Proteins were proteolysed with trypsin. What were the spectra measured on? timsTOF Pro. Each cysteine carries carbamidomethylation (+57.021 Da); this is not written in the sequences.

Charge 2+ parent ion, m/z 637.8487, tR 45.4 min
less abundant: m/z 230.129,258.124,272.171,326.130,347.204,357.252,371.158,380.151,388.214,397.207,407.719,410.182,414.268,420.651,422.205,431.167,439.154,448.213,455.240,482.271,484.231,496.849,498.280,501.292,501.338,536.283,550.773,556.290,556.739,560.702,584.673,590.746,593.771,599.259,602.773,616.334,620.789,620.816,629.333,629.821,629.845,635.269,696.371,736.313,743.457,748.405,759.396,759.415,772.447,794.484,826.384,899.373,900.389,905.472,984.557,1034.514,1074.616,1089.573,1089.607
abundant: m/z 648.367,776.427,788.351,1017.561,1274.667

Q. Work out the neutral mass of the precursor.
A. With 1.00728 as the proton mass, (m/z − 1.00728) × 2 = 1273.683 Da.

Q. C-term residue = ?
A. K, lysine.

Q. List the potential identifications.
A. WALQQFSGLPK
Est. probability: 0.98

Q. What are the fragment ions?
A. 1017.561 (y9); 776.427 (y7); 648.367 (y6); 258.124 (b2); 629.333 (prec-NH3++); 759.396 (y7-NH3); 357.252 (y3); 230.129 (a2); 536.283 (y10-NH3++); 414.268 (y4); 501.292 (y5)

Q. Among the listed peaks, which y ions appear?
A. y3, y4, y5, y6, y7 and y9.

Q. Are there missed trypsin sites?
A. Missed cleavages: none.